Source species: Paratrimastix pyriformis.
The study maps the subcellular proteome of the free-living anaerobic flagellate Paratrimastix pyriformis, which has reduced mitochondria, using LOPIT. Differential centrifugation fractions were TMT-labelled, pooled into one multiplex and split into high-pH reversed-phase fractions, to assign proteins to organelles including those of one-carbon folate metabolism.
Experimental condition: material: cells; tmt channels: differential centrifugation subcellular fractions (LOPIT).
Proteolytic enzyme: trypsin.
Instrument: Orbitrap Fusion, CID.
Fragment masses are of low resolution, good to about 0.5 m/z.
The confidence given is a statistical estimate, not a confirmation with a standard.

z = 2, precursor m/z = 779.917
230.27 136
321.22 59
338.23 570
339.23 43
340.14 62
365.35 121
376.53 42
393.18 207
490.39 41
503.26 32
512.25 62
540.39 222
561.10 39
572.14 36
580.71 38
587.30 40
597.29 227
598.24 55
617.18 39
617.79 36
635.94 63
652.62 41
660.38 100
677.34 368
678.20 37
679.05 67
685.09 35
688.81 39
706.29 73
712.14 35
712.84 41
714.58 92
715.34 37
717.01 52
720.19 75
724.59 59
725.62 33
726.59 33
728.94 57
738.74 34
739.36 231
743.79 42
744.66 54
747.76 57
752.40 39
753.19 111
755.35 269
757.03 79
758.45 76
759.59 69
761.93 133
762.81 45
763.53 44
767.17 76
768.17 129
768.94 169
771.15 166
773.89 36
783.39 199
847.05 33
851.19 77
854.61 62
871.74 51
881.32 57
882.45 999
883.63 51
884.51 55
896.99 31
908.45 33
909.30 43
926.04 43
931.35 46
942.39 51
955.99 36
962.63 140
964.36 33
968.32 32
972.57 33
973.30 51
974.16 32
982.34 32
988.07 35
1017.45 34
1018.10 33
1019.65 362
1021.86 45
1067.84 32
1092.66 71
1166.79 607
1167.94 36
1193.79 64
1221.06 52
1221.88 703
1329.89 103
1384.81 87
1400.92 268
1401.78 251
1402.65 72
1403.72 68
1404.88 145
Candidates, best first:
* [TMT6plex]-YFGWVPLEYR	99%
Modifications: a TMT 6/10/11-plex tag on the N-terminus
Molecular formula: C75[13C]4H108N15[15N]O17
Theoretical neutral mass: 1557.8183 Da
Explained intensity: 54%
Backbone bonds with an ion: 8 of 9
Protein match: Calcineurin-like phosphoesterase domain-containing protein (PAPYR_4980, A0ABQ8UIX6)
Residues: 336-345
Taxon: Paratrimastix pyriformis
Order not fixed by the main ion series: P6-L7
Explained peaks: b5 (882.45), b8 (1221.88), y9 (1166.79), y2 (338.23), y5 (677.34), y8 (1019.65), a4 (755.35), b3 (597.29), b2 (540.39), b1 (393.18), b4 (783.39), prec-H2O²⁺ (771.15), y7 (962.63), a1 (365.35), y5-NH3 (660.38), b9 (1384.81), y6-H2O (758.45), b7 (1092.66), y2-NH3 (321.22), b3 M+1 (598.24), b5 M+1 (883.63), y5 M+1 (678.20), y9 M+1 (1167.94)